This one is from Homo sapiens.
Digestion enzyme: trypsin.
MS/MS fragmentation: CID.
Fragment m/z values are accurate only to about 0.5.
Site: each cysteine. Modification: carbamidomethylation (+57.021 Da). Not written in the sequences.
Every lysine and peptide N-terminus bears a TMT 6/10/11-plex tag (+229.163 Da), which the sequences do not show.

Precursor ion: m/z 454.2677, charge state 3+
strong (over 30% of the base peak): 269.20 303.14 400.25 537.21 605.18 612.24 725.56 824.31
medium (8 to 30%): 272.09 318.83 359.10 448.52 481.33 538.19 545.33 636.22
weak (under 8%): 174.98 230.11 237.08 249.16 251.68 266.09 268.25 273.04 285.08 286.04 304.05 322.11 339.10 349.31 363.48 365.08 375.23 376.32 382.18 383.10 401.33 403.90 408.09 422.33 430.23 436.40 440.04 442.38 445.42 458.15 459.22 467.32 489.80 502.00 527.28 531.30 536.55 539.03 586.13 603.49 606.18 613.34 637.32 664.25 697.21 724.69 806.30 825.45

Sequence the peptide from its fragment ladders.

The 3+ precursor at m/z 454.2677 corresponds to a neutral mass of 1359.781 Da.

Here is the y series, read from the C-terminus and starting from water plus a proton (19.018):
y1 174.98: +155.96 = R
y2 272.09: +97.11 = P
y3 400.25: +128.16 = Q
y4 537.21: +136.96 = H
y5 636.22: +99.01 = V
Gap from the last y ion to MH+: 724.57 = an open gap

Starting from a proton (1.007), the b series reads from the N-terminus:
b1 359.10: +358.09 = E with the terminal +229.16
b2 458.15: +99.05 = V
b4 612.24: +154.09 = a gap that fits G + P (order open)
b6 824.31: +212.07 = a gap that fits D + P, or L/I + V (order open)

The complement of y 636.22 lies 113.34 from b 612.24: L/I

Putting the steps together: EV[154.09]LVHQPR. This is not a full sequence. I and L are not distinguished.

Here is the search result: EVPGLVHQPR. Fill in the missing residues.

Gap 154.09 -> PG (154.074)
Whole peptide: calculated 1359.783 Da, measured 1359.781.

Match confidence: very high
Ions assigned: y1 = 174.98, y4^2 = 269.20, y2 = 272.09, y5^2 = 318.83, b1 = 359.10, y6^2 = 375.23, y3 = 400.25, y3 iso1 = 401.33, a2 = 430.23, prec-18^3 = 448.52, b2 = 458.15, b2 iso1 = 459.22, b7^2 = 481.33, y4 = 537.21, y4 iso1 = 538.19, b8^2 = 545.33, b4 = 612.24, b4 iso1 = 613.34, y5 = 636.22, y5 iso1 = 637.32, b6 = 824.31, b6 iso1 = 825.45